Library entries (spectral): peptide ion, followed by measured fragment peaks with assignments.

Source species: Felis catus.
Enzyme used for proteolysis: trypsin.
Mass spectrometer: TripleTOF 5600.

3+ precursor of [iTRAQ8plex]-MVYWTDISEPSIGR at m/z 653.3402
529.304 : 1000 "y5"
535.316 : 790 "b2"
436.242 : 747
159.089 : 667 "imm W"
136.073 : 560 "imm Y"
436.258 : 402 "b1"
451.314 : 382
745.381 : 347 "y7"
698.390 : 339 "b3"
529.325 : 337
130.064 : 325
698.366 : 299
745.399 : 295
175.117 : 290 "y1"
305.209 : 282
507.322 : 215 "a2"
973.510 : 200 "y9"
145.099 : 182
418.298 : 178
858.468 : 152 "y8"
658.360 : 151 "y6"
143.110 : 148
219.191 : 134
1100.553 : 134 "b6"
1074.567 : 130
593.319 : 129
681.382 : 129
185.090 : 125
201.180 : 122
203.178 : 121
221.193 : 121
201.121 : 121
564.394 : 121
618.422 : 121
670.390 : 121 "a3"
1074.541 : 120 "y10"
436.267 : 119
884.479 : 112 "b4"
606.316 : 108
280.165 : 108
858.440 : 105
187.085 : 104
132.080 : 100
480.243 : 99
141.091 : 99
512.293 : 99
838.422 : 99
619.403 : 99
1100.523 : 96
518.315 : 96
858.493 : 95
205.190 : 95
642.390 : 94
733.398 : 93
856.453 : 92
610.342 : 91
452.236 : 91
408.265 : 91 "a1"
408.246 : 91
167.079 : 91
376.241 : 90
312.148 : 87
158.091 : 87 "y1-17"
215.120 : 87
ID confidence: confident, 99%

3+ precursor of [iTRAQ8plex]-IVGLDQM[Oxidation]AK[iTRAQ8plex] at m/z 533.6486
418.294 : 1000 "b1"
574.381 : 521 "b3"
522.351 : 473 "y2"
451.317 : 409 "y1"
517.361 : 390 "b2"
305.210 : 286 "intact tag"
201.183 : 238
390.299 : 198 "a1"
802.492 : 193 "b5"
687.462 : 189 "b4"
219.193 : 173
145.104 : 166
143.116 : 156 "internal-GL-28"
205.190 : 156
203.184 : 150
141.094 : 108
139.086 : 104
221.194 : 103
195.077 : 100
223.200 : 100
802.521 : 98
244.093 : 96 "internal-DQ"
147.109 : 94
171.113 : 94 "internal-GL"
149.117 : 92
605.386 : 90
930.539 : 88 "b6"
143.101 : 87
659.466 : 84 "a4"
385.209 : 76
133.060 : 75
574.405 : 72
157.099 : 65
286.141 : 65
259.074 : 59
304.227 : 56
669.402 : 56
167.083 : 54
930.578 : 53
523.370 : 45
159.105 : 44
489.372 : 44 "a2"
417.292 : 40
605.389 : 40 "y3-64"
779.442 : 39
716.428 : 36
226.082 : 34
229.119 : 34 "internal-LD"
129.102 : 33
388.284 : 32
191.085 : 31
605.408 : 30
161.110 : 29
101.071 : 29 "imm Q"
270.183 : 29
452.311 : 28
163.111 : 28
819.528 : 27
659.497 : 27
802.454 : 27
669.372 : 26
238.118 : 26
780.421 : 26 "y4-17"
1013.586 : 26 "b7-64"
ID confidence: confident, 99%

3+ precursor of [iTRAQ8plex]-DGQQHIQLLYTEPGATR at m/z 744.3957
733.376 : 1000 "b4"
501.280 : 739 "y5"
110.072 : 536 "imm H"
894.435 : 414 "y8"
1111.583 : 399 "b7"
870.435 : 391 "b5"
605.316 : 327 "b3"
1248.665 : 325 "y11"
420.236 : 275 "b1"
731.371 : 226 "y7"
842.439 : 226 "a5"
1120.614 : 216 "y10"
484.252 : 213 "y5-17"
983.515 : 182 "b6"
1007.500 : 161 "y9"
1007.537 : 155
1120.578 : 153
870.445 : 149
705.385 : 140 "a4"
1224.662 : 126 "b8"
477.262 : 123 "b2"
1248.614 : 113
1248.705 : 111
870.417 : 108
175.119 : 107 "y1"
605.344 : 95
1008.519 : 91
242.150 : 91 "internal-IQ"
1248.720 : 81
1231.629 : 80 "y11-17"
825.420 : 73
895.460 : 73
577.323 : 72 "a3"
622.344 : 72
734.399 : 67
895.411 : 60
494.278 : 58
732.347 : 58
309.156 : 57
494.296 : 55
226.117 : 53 "internal-PGA"
136.076 : 52 "imm Y"
221.103 : 52
201.182 : 49
355.234 : 49 "internal-IQL"
145.104 : 45
1231.654 : 45
630.320 : 44 "y6"
1231.676 : 44
251.150 : 43 "internal-HI"
223.154 : 42 "internal-HI-28"
1362.750 : 42
955.524 : 41 "a6"
842.454 : 41
327.166 : 41 "internal-PGAT"
361.199 : 40
219.193 : 39
1361.765 : 39 "y12"
1007.465 : 38
1361.698 : 38
734.340 : 37
155.082 : 37 "internal-PG"
379.210 : 36 "internal-QHI"
622.360 : 35
ID confidence: confident, 99%

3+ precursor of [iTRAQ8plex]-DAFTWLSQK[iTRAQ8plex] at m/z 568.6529
159.094 : 1000 "imm W"
638.338 : 743 "b3"
420.237 : 729 "b1"
451.315 : 610 "y1"
721.360 : 472
491.272 : 432 "b2"
666.401 : 422 "y3"
721.389 : 333 "b4-18"
130.068 : 285
201.186 : 277
739.380 : 266 "b4"
739.402 : 229
203.186 : 212
305.213 : 205 "intact tag"
219.198 : 203
739.358 : 202
205.192 : 182
610.347 : 147 "a3"
491.292 : 146
221.196 : 146
695.360 : 138
143.104 : 131
579.374 : 129 "y2"
187.089 : 127
223.206 : 126
562.342 : 123 "y2-17"
145.105 : 120
132.082 : 118
666.375 : 115
147.112 : 113
925.484 : 111
149.119 : 106
139.089 : 104
666.429 : 100
610.326 : 99
141.095 : 95
136.077 : 92
897.486 : 83
562.362 : 80
779.489 : 79 "y4"
722.374 : 78
452.278 : 78
925.452 : 77 "b5"
1134.718 : 75
711.373 : 73
561.364 : 71 "y2-18"
796.400 : 71
712.359 : 68
907.453 : 66 "b5-18"
463.267 : 65
272.179 : 64
722.354 : 63
260.142 : 62
418.303 : 61
216.100 : 58
695.388 : 58
129.104 : 56
610.370 : 55
288.136 : 53
712.387 : 52
990.643 : 51
897.463 : 50
157.100 : 48
418.289 : 48
ID confidence: confident, 99%